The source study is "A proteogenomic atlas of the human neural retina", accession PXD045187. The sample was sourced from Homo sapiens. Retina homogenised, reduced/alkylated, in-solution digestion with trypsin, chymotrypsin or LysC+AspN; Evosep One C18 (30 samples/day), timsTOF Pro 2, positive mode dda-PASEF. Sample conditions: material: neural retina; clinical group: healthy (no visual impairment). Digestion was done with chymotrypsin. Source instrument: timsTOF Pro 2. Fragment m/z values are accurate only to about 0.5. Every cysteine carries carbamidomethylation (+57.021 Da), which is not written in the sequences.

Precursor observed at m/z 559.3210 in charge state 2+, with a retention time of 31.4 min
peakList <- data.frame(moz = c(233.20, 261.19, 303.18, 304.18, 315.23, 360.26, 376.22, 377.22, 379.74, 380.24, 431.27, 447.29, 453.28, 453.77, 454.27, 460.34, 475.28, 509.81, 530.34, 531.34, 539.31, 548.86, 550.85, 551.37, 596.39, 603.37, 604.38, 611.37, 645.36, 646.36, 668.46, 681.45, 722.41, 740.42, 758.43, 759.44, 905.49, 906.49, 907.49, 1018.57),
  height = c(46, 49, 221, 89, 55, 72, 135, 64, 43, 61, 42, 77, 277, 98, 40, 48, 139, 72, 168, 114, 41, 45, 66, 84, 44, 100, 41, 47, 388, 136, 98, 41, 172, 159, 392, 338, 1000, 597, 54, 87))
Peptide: VIFLDVKHF (prob. 99%)
Mods: none | Precursor error: -5.1 ppm | Explained intensity: 63% | Bond coverage: 7 of 8 | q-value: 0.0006 | Source protein: Alpha-crystallin A chain (CRYAA, P02489) | Location: 72-80
Peak identities:
905.49 → y7
906.49 → y7 isotope
758.43 → y6
645.36 → y5
453.28 → y7++
303.18 → y2
530.34 → y4
740.42 → y6-H2O
646.36 → y5 isotope
1018.57 → y8
360.26 → b3
509.81 → y8++
379.74 → y6++
431.27 → y3